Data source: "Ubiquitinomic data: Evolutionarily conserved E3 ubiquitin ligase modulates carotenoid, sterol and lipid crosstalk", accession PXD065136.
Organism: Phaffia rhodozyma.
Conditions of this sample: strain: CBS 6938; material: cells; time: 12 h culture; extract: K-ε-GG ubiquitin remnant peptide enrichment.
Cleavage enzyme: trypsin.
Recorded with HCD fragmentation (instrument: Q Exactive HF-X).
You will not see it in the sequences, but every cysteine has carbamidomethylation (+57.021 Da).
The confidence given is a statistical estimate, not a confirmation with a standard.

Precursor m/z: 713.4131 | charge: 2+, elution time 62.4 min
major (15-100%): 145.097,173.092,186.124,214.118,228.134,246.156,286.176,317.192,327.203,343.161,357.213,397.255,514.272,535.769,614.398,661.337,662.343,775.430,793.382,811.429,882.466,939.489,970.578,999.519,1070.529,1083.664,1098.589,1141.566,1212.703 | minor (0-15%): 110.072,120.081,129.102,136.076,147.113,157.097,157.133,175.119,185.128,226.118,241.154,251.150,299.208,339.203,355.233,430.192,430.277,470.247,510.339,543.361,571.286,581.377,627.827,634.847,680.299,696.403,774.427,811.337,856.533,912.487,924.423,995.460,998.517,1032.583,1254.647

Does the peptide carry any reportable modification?
Yes, it is modified: a diglycine remnant of ubiquitin on K6.

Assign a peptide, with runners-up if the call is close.
1. NVEINK[+114.0429]ALLAAR (99%)

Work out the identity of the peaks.
175.119 y1 +R | 246.156 y2 +A | 317.192 y3 +A | 430.277 y4 +L | 543.361 y5 +L | 614.398 y6 +A | 856.533 y7 +K[+114.0429] | 970.578 y8 +N | 1083.664 y9 +I | 1212.703 y10 +E | 214.118 b2 +NV | 343.161 b3 +E | 186.124 a2
Probable co-eluting peptide: TALAMGADDAIHIK (2+, m/z 713.87): 147.113 y1 | 173.092 b2 | 286.176 b3 | 357.213 b4 | 397.255 y3 | 510.339 y4 | 581.377 y5 | 696.403 y6 | 811.429 y7 | 882.466 y8 | 939.489 y9 | 1070.529 y10 | 1141.566 y11 | 1254.647 y12